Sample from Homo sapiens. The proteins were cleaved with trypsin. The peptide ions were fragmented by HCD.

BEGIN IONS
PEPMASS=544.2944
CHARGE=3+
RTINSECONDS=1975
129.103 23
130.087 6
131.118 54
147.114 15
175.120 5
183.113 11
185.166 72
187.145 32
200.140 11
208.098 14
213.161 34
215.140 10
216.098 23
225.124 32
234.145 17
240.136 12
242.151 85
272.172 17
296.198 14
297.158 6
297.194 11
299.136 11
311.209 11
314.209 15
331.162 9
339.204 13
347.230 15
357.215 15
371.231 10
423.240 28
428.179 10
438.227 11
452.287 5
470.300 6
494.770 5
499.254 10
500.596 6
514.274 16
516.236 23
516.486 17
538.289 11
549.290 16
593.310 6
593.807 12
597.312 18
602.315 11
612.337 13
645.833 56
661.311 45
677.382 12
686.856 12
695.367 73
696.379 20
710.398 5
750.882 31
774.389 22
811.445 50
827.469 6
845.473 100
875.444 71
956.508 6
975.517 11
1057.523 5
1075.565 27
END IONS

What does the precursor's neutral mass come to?
The value is 1629.861 Da, the product of (m/z − 1.00728) and 3.

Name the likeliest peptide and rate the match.
LQVSQTEPAKSDLSK
Reliability: high

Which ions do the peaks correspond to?
147.114 [y1] | 234.145 [y2] | 347.230 [y3] | 549.290 [y5] | 677.382 [y6] | 845.473 [y8] | 423.240 [y8++] | 1075.565 [y10] | 538.289 [y10++] | 602.315 [y11++] | 645.833 [y12++] | 695.367 [y13++] | 242.151 [b2] | 129.103 [y1-H2O] | 130.087 [y1-NH3] | 827.469 [y8-H2O] | 956.508 [y9-H2O] | 593.310 [y11-H2O++] | 593.807 [y11-NH3++] | 686.856 [y13-NH3++] | 750.882 [y14-NH3++] | 225.124 [b2-NH3] | 200.140 [int(AK)] | 216.098 [int(SQ)] | 297.194 [int(PAK)] | 331.162 [int(KSD)] | 499.254 [int(PAKSD)] | 612.337 [int(PAKSDL)]